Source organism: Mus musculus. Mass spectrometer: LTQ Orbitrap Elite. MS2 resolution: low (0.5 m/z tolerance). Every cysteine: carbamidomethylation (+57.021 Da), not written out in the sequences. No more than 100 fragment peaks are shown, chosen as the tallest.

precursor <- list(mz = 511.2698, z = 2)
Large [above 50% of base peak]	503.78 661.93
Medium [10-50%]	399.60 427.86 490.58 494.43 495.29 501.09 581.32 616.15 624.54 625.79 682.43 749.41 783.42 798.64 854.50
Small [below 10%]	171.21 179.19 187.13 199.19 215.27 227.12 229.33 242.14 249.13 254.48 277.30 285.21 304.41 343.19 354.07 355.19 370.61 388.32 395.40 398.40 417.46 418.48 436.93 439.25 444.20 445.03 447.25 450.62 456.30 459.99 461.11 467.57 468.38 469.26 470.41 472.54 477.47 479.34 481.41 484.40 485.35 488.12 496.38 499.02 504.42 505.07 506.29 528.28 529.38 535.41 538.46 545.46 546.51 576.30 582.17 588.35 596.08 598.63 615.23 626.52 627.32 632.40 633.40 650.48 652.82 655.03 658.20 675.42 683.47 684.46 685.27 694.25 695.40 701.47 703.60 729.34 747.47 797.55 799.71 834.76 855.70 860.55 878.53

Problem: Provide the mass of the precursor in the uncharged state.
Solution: 1020.525 Da, from (m/z − 1.00728) × 2.

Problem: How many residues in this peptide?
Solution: It contains 9 residues.

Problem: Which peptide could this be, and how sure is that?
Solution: KRGGS[Phospho]LPAR (0.99)

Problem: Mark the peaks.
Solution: 285.21 = b2, 343.19 = y3, 456.30 = y4, 581.32 = b6-H3PO4, 749.41 = b8-H3PO4

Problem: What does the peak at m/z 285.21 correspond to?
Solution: The identity of the m/z 285.21 peak is b2: the first 2 residues (KR), charge 1+.

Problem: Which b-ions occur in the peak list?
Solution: b2.

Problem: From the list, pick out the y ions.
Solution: y3 and y4.